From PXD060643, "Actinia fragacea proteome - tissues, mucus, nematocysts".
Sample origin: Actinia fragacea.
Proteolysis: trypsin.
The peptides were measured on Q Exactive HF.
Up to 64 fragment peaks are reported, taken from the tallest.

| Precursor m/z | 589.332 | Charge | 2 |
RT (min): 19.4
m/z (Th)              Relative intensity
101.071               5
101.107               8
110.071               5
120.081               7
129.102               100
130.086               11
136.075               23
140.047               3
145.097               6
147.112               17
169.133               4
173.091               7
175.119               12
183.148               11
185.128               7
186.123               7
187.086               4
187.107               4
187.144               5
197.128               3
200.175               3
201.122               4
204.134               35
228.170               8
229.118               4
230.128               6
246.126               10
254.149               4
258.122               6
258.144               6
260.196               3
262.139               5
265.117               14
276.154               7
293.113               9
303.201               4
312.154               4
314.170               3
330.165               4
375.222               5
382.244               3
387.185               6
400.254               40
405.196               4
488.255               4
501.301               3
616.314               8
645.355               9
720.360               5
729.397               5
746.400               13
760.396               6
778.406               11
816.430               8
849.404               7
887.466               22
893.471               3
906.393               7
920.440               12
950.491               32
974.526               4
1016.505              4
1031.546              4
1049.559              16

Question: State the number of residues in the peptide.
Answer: Residues: 12.

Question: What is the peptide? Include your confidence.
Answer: KVGFTGSTPVGK
Reliability: almost certain
Could also be: none

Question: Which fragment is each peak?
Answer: y1 +K at 147.112, y2 +G at 204.134, y3 +V at 303.201, y4 +P at 400.254, y5 +T at 501.301, y7 +GS at 645.355, y8 +T at 746.400, y9 +F at 893.471, y10 +G at 950.491, y11 +V at 1049.559, b2 +KV at 228.170, b8 at 778.406, b10 +PV at 974.526, b11 +G at 1031.546, y1-H2O at 129.102, y1-NH3 at 130.086, y2-H2O at 186.123, y2-NH3 at 187.107, y4-H2O at 382.244, b8-H2O at 760.396, a1 at 101.107, a2 at 200.175, int PVG at 254.149, Imm-F at 120.081
Further peaks fit a co-eluting peptide: YEASLQNAQR [z=2] - y1 at 175.119, b2 at 293.113, y4 at 488.255, y5 at 616.314, y6 at 729.397, y7 at 816.430, y8 at 887.466, y9 at 1016.505